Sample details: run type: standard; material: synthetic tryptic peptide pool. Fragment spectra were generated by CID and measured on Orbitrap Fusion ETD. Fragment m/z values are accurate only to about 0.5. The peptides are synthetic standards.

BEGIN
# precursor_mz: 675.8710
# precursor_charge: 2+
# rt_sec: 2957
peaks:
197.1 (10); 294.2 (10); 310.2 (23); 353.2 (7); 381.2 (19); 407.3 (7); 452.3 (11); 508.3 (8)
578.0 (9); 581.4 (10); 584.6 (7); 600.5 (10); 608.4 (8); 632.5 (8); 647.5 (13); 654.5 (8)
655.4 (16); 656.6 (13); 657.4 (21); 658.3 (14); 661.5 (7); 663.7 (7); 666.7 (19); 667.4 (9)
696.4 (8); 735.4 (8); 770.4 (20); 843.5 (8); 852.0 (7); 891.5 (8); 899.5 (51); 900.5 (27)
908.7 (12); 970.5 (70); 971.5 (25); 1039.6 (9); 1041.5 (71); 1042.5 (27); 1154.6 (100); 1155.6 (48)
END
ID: PVLAAEDFTIFK
Assignment confidence: 99%
PTMs: none
Calculated mass: 1349.7231 Da
Intensity explained: 79%
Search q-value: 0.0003
Observed mass: 1349.727 Da
Peptide ends: one end was not made by the enzyme
Order not fixed by the main ion series: P1-V2, F11-K12
Annotation:
* 197.1 = b2
* 294.2 = y2
* 310.2 = b3
* 353.2 = a4
* 381.2 = b4
* 407.3 = y3
* 452.3 = b5
* 508.3 = y4
* 578.0 = y10++
* 581.4 = b6
* 655.4 = y5
* 666.7 = parent-H2O++
* 696.4 = b7
* 770.4 = y6
* 843.5 = b8
* 899.5 = y7
* 900.5 = y7 M+1
* 970.5 = y8
* 971.5 = y8 M+1
* 1039.6 = b10-H2O
* 1041.5 = y9
* 1042.5 = y9 M+1
* 1154.6 = y10
* 1155.6 = y10 M+1